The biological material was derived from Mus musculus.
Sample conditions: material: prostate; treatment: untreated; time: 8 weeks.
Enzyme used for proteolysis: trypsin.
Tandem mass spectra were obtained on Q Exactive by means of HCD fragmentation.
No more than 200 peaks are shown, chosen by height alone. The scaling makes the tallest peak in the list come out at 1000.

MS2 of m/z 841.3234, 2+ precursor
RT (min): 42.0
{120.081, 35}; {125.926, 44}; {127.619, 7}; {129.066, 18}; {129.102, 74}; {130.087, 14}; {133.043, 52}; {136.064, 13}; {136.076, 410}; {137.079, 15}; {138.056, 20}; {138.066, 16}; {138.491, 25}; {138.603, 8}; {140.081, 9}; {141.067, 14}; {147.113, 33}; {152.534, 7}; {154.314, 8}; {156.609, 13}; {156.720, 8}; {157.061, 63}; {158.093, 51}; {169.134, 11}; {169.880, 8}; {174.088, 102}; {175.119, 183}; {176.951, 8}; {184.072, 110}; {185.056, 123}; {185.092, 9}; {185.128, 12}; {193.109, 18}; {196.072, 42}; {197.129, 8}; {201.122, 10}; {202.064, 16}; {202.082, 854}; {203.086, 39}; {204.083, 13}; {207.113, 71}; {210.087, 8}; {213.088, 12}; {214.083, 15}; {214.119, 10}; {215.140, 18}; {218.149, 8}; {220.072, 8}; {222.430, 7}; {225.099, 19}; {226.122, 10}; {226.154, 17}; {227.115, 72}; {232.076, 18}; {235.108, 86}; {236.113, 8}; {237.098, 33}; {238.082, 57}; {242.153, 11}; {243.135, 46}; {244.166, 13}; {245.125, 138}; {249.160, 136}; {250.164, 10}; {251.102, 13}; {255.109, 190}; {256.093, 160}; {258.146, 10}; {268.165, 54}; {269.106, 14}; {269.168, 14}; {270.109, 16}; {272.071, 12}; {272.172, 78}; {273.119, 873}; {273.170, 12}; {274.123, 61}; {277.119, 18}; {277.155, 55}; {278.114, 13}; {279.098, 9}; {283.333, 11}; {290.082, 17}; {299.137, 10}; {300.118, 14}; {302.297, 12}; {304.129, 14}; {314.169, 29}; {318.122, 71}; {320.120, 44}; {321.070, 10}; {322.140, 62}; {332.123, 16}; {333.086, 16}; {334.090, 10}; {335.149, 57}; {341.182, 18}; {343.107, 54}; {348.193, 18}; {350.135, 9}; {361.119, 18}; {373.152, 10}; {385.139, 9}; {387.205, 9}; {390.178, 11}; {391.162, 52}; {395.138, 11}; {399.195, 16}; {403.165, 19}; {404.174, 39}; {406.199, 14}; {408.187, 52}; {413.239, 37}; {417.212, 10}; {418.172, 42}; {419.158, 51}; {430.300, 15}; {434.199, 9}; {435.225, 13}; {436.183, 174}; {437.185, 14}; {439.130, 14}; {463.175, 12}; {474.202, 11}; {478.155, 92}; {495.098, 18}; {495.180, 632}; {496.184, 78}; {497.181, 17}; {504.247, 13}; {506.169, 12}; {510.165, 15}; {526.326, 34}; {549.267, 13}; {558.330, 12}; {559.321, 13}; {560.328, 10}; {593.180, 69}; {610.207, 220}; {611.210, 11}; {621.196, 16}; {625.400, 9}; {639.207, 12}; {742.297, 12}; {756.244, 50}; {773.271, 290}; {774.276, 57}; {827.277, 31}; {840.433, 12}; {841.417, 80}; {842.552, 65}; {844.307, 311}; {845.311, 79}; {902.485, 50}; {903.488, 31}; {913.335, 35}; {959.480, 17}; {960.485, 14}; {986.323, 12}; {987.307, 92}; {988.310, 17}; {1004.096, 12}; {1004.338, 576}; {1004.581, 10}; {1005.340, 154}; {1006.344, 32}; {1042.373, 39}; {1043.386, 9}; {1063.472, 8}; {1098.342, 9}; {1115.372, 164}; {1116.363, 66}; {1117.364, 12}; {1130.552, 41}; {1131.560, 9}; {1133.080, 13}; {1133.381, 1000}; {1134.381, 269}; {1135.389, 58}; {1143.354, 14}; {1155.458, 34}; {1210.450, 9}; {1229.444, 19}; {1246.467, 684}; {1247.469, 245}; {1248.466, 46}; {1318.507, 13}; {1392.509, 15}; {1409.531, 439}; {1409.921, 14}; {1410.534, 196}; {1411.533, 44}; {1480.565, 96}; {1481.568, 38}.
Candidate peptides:
1) NSAYIEC[Carbamidomethyl]AYDC[Carbamidomethyl]C[Carbamidomethyl]R, secure
Modified residues: carbamidomethylation on C7, carbamidomethylation on C11 and carbamidomethylation on C12; Theoretical neutral mass: 1680.6331 Da; Precursor error: -0.5 ppm; Intensity explained: 82%; Species: Mus musculus; Measured neutral mass: 1680.632 Da; Peptide ends: one end was not made by the enzyme; Order not shown by the fragments: N1-S2
Assignments:
immonium C(cam): 133.043
immonium Y: 136.076
immonium Y+i: 137.079
y1-17: 158.093
a2: 174.088
y1: 175.119
b2-18: 184.072
b2-17: 185.056
b2: 202.082
b2+i: 203.086
int(AY-28): 207.113
int(IE-28): 215.140
int(C[Carbamidomethyl]A): 232.076
int(AY): 235.108
int(AY)+i: 236.113
int(IE): 243.135
a3: 245.125
int(YI-28): 249.160
int(YI-28)+i: 250.164
int(YD-28): 251.102
b3-18: 255.109
b3-17: 256.093
int(EC[Carbamidomethyl]-18): 272.071
b3: 273.119
b3+i: 274.123
int(YI): 277.155
int(YD): 279.098
int(EC[Carbamidomethyl]): 290.082
int(SAY-18): 304.129
y2-17: 318.122
int(C[Carbamidomethyl]C[Carbamidomethyl]): 321.070
int(SAY): 322.140
y2: 335.149
int(EC[Carbamidomethyl]A-18): 343.107
int(AYI): 348.193
int(AYD): 350.135
int(EC[Carbamidomethyl]A): 361.119
int(C[Carbamidomethyl]AY): 395.138
int(IEC[Carbamidomethyl]): 403.165
int(YIE): 406.199
a4: 408.187
b4-18: 418.172
b4-17: 419.158
int(SAYI): 435.225
b4: 436.183
b4+i: 437.185
int(YDC[Carbamidomethyl]): 439.130
int(IEC[Carbamidomethyl]A): 474.202
y3-17: 478.155
y3: 495.180
y3+i: 496.184
int(C[Carbamidomethyl]AYD): 510.165
b5: 549.267
y4-17: 593.180
y4: 610.207
y4+i: 611.210
y5-17: 756.244
y5: 773.271
y5+i: 774.276
y6-17: 827.277
y6: 844.307
y6+i: 845.311
y7-18: 986.323
y7-17: 987.307
y7-17+i: 988.310
y7: 1004.338
y7+i: 1005.340
y7+2i: 1006.344
y8-18: 1115.372
y8: 1133.381
y8+i: 1134.381
y8+2i: 1135.389
y9-17: 1229.444
y9: 1246.467
y9+i: 1247.469
y9+2i: 1248.466
y10-17: 1392.509
y10: 1409.531
y10+i: 1410.534
y10+2i: 1411.533
y11: 1480.565
y11+i: 1481.568